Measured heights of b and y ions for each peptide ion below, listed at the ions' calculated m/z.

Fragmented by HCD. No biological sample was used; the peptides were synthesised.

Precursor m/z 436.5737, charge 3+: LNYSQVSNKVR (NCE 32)
175.12 : 20 "y1"
228.13 : 27 "b2"
258.67 : 1 "y4^2"
274.19 : 11 "y2"
302.18 : 5 "y5^2"
351.72 : 9 "y6^2"
391.20 : 1 "b3"
402.28 : 8 "y3"
415.75 : 11 "y7^2"
459.26 : 41 "y8^2"
478.23 : 2 "b4"
516.33 : 18 "y4"
540.79 : 28 "y9^2"
597.81 : 16 "y10^2"
603.36 : 100 "y5"
702.43 : 72 "y6"
830.48 : 33 "y7"
917.52 : 51 "y8"
1080.58 : 1 "y9"

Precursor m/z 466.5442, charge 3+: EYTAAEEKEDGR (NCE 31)
175.12 : 35 "y1"
232.14 : 28 "y2"
302.66 : 4 "y5^2"
347.17 : 11 "y3"
367.18 : 16 "y6^2"
431.70 : 12 "y7^2"
467.22 : 100 "y8^2"
476.21 : 21 "y4"
502.74 : 68 "y9^2"
553.26 : 56 "y10^2"
604.30 : 15 "y5"
733.35 : 19 "y6"
862.39 : 11 "y7"
933.43 : 8 "y8"

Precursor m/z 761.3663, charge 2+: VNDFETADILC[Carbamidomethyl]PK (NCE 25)
147.11 : 3 "y1"
214.12 : 43 "b2"
244.17 : 48 "y2"
329.15 : 69 "b3"
404.20 : 61 "y3"
476.21 : 17 "b4"
517.28 : 23 "y4"
597.30 : 2 "y10^2"
605.26 : 18 "b5"
630.36 : 17 "y5"
706.30 : 6 "b6"
711.83 : 4 "y12^2"
745.39 : 43 "y6"
777.34 : 6 "b7"
816.43 : 50 "y7"
892.37 : 6 "b8"
917.48 : 100 "y8"
1005.45 : 7 "b9"
1046.52 : 75 "y9"
1118.54 : 6 "b10"
1193.59 : 34 "y10"
1278.57 : 4 "b11"
1308.61 : 49 "y11"
1422.66 : 5 "y12"

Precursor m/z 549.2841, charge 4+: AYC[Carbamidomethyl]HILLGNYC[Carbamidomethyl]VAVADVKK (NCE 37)
147.11 : 59 "y1"
235.11 : 16 "b2"
275.21 : 49 "y2"
374.28 : 42 "y3"
489.30 : 24 "y4"
521.76 : 14 "b9^2"
532.20 : 29 "b4"
560.34 : 79 "y5"
645.28 : 51 "b5"
659.41 : 49 "y6"
730.45 : 100 "y7"
758.37 : 46 "b6"
829.51 : 42 "y8"
871.45 : 37 "b7"
928.47 : 28 "b8"
989.54 : 28 "y9"
1042.51 : 32 "b9"
1205.58 : 11 "b10"

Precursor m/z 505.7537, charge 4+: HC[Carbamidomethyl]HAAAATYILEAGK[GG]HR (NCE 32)
175.12 : 40 "y1"
218.08 : 25 "b3^2"
253.60 : 61 "b4^2"
289.12 : 60 "b5^2"
312.18 : 20 "y2"
324.64 : 62 "b6^2"
341.69 : 27 "y5^2"
360.16 : 25 "b7^2"
406.21 : 12 "y6^2"
410.68 : 33 "b8^2"
435.16 : 24 "b3"
462.75 : 46 "y7^2"
492.21 : 26 "b9^2"
505.61 : 36 "y13^3"
519.30 : 39 "y8^2"
548.75 : 14 "b10^2"
577.23 : 15 "b5"
600.83 : 15 "y9^2"
611.34 : 72 "y4"
648.27 : 16 "b6"
682.37 : 85 "y5"
686.87 : 15 "y11^2"
719.30 : 13 "b7"
722.39 : 12 "y12^2"
811.42 : 100 "y6"
924.50 : 64 "y7"
983.42 : 18 "b9"
1037.59 : 15 "y8"

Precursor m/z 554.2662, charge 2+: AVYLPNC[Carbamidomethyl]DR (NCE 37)
171.11 : 20 "b2"
175.12 : 17 "y1"
290.15 : 2 "y2"
331.14 : 17 "y5^2"
334.18 : 17 "b3"
450.18 : 3 "y3"
564.22 : 9 "y4"
661.27 : 100 "y5"
774.36 : 16 "y6"
937.42 : 23 "y7"

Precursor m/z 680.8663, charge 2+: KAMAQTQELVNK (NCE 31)
147.11 : 25 "y1"
200.14 : 16 "b2"
261.16 : 100 "y2"
331.18 : 14 "b3"
360.22 : 25 "y3"
402.22 : 14 "b4"
444.72 : 12 "b8^2"
473.31 : 18 "y4"
501.26 : 4 "b9^2"
530.28 : 14 "b5"
581.30 : 2 "y10^2"
602.35 : 12 "y5"
631.32 : 8 "b6"
730.41 : 10 "y6"
759.38 : 10 "b7"
831.46 : 33 "y7"
888.42 : 37 "b8"
959.52 : 24 "y8"
1001.51 : 53 "b9"
1030.55 : 39 "y9"
1100.58 : 53 "b10"
1161.59 : 47 "y10"
1214.62 : 14 "b11"
1232.63 : 41 "y11"

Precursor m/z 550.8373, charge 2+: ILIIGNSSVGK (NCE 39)
147.11 : 4 "y1"
204.13 : 21 "y2"
227.18 : 100 "b2"
303.20 : 15 "y3"
340.26 : 8 "b3"
390.23 : 14 "y4"
477.27 : 12 "y5"
591.31 : 7 "y6"
648.33 : 56 "y7"
761.42 : 40 "y8"
874.50 : 24 "y9"
987.58 : 5 "y10"

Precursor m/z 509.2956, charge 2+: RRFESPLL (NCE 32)
132.10 : 26 "y1"
245.19 : 11 "y2"
295.16 : 47 "b4^2"
313.21 : 8 "b2"
338.68 : 34 "b5^2"
342.24 : 29 "y3"
387.21 : 37 "b6^2"
429.27 : 18 "y4"
443.75 : 100 "b7^2"
460.28 : 8 "b3"
589.32 : 23 "b4"
676.35 : 5 "b5"
773.41 : 3 "b6"
861.48 : 3 "y7"

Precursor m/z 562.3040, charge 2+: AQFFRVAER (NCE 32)
175.12 : 100 "y1"
200.10 : 56 "b2"
304.16 : 5 "y2"
347.17 : 8 "b3"
375.20 : 8 "y3"
389.22 : 6 "y6^2"
462.76 : 15 "y7^2"
474.27 : 20 "y4"
526.79 : 7 "y8^2"
650.34 : 10 "b5"
820.45 : 12 "b7"
924.51 : 8 "y7"
949.49 : 53 "b8"

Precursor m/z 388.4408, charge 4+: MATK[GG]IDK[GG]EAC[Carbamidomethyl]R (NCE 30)
175.12 : 23 "y1"
203.08 : 22 "b2"
203.60 : 3 "y3^2"
273.64 : 2 "b4^2"
304.13 : 3 "b3"
335.15 : 42 "y2"
389.19 : 16 "y5^2"
406.19 : 100 "y3"
446.70 : 11 "y6^2"
503.24 : 9 "y7^2"
535.23 : 89 "y4"
546.27 : 2 "b4"
608.80 : 7 "b9^2"
624.31 : 9 "y8^2"
674.84 : 3 "y9^2"
777.37 : 11 "y5"
892.39 : 25 "y6"
1005.48 : 13 "y7"

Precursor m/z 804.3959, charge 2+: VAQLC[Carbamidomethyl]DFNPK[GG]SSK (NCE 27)
147.11 : 4 "y1"
171.11 : 12 "b2"
234.14 : 7 "y2"
299.17 : 68 "b3"
321.18 : 19 "y3"
412.26 : 16 "b4"
563.31 : 3 "y4"
572.29 : 6 "b5"
598.77 : 9 "y9^2"
655.31 : 18 "y10^2"
660.37 : 64 "y5"
687.31 : 7 "b6"
719.34 : 23 "y11^2"
754.86 : 15 "y12^2"
774.41 : 27 "y6"
834.38 : 6 "b7"
921.48 : 24 "y7"
948.42 : 9 "b8"
1036.51 : 43 "y8"
1196.54 : 100 "y9"
1287.61 : 6 "b10"
1309.62 : 62 "y10"
1374.65 : 2 "b11"
1437.68 : 4 "y11"

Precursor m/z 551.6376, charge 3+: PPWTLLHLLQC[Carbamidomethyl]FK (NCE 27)
147.11 : 7 "y1"
195.11 : 3 "b2"
294.18 : 3 "y2"
404.72 : 4 "y6^2"
423.24 : 81 "b7^2"
454.21 : 10 "y3"
473.25 : 24 "y7^2"
479.78 : 29 "b8^2"
482.24 : 1 "b4"
529.79 : 4 "y8^2"
536.32 : 10 "b9^2"
582.27 : 22 "y4"
586.34 : 5 "y9^2"
595.32 : 10 "b5"
600.35 : 16 "b10^2"
636.86 : 19 "y10^2"
680.37 : 11 "b11^2"
695.35 : 59 "y5"
708.41 : 43 "b6"
729.90 : 35 "y11^2"
778.43 : 100 "y12^2"
808.44 : 48 "y6"
845.47 : 18 "b7"
945.50 : 11 "y7"
1058.58 : 3 "y8"
1171.67 : 1 "y9"
1272.71 : 2 "y10"